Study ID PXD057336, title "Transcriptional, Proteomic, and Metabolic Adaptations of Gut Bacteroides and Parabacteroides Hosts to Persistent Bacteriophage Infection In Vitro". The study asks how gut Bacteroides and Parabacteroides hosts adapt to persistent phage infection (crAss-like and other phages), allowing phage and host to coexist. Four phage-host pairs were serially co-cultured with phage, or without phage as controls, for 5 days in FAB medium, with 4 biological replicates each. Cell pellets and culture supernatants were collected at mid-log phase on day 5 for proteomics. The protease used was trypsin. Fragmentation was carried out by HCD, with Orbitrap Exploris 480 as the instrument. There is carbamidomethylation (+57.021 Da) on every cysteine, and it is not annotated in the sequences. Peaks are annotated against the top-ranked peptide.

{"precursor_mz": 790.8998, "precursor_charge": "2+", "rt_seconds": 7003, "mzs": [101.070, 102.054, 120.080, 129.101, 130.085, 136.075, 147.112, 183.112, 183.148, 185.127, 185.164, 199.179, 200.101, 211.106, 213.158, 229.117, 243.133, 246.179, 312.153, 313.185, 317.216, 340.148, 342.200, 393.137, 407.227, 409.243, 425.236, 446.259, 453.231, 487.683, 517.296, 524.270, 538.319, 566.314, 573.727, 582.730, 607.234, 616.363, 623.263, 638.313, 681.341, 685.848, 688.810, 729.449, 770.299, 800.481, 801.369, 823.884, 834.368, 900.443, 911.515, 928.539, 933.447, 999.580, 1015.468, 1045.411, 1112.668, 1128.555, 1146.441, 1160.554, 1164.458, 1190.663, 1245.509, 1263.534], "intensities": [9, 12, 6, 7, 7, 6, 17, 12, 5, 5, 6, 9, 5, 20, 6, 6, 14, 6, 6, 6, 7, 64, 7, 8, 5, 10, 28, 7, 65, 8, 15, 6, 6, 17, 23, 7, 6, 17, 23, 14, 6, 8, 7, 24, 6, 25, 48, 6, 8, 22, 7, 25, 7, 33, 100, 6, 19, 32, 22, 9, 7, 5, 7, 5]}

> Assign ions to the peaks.
- y1 +K, 147.112
- y2 +V, 246.179
- y3 +Y, 409.243
- y4 +D, 524.270
- y5 +N, 638.313
- y6 +Y, 801.369
- y7 +V, 900.443
- y8 +D, 1015.468
- y9 +I, 1128.555
- y11^2+ +EL, 685.848
- b2 +[Gln->pyro-Glu]-QV, 211.106
- b3 +E, 340.148
- b4 +L, 453.231
- b5 +I, 566.314
- b6 +D, 681.341
- y1-H2O, 129.101
- y1-NH3, 130.085
- a2, 183.112
- a3, 312.153
- a4, 425.236
- a5, 538.319
- internal-VE, 229.117
- internal-EL, 243.133
- internal-VEL, 342.200
- internal-YND, 393.137
- Imm-Q, 101.070
- Imm-E, 102.054
- Imm-Y, 136.075

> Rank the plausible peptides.
[Gln->pyro-Glu]-QVELIDVYNDYVK
Confidence: 90%

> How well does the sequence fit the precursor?
m/z (calc) = 790.8958; error = +5.1 ppm.

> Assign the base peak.
That peak, m/z 1015.468, is y8: the last 8 residues (DVYNDYVK), charge 1+.

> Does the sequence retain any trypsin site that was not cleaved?
Zero.